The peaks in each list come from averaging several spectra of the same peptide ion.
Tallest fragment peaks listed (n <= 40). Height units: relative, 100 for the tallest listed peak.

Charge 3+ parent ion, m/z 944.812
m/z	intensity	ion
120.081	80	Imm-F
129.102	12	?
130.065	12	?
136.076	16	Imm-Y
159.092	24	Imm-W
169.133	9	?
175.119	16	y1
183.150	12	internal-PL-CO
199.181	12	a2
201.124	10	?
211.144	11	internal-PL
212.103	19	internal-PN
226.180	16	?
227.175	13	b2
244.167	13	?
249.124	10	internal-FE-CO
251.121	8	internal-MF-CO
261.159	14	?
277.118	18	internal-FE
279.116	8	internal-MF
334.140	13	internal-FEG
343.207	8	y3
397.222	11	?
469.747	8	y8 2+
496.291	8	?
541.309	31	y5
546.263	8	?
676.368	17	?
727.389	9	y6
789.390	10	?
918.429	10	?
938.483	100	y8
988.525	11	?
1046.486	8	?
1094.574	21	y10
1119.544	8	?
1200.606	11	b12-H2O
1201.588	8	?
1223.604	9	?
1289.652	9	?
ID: LLYGPLAC(cam)GATTLMFEGVPNWPTPAR, 90%
Modifications: carbamidomethylation on C8
Molecular formula: C130H198N32O35S2
Matched intensity: 69%
Bond coverage: 7 of 25
From protein: Acetyl-coenzyme A synthetase (acs, P27550)
Location: 316-341
Organism: Escherichia coli
Order not fixed by the main ion series: Y3-E16, G17-V18, P19-N20, P22-T23, P24-A25

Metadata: Taxon: Escherichia coli. The fragments were produced by HCD.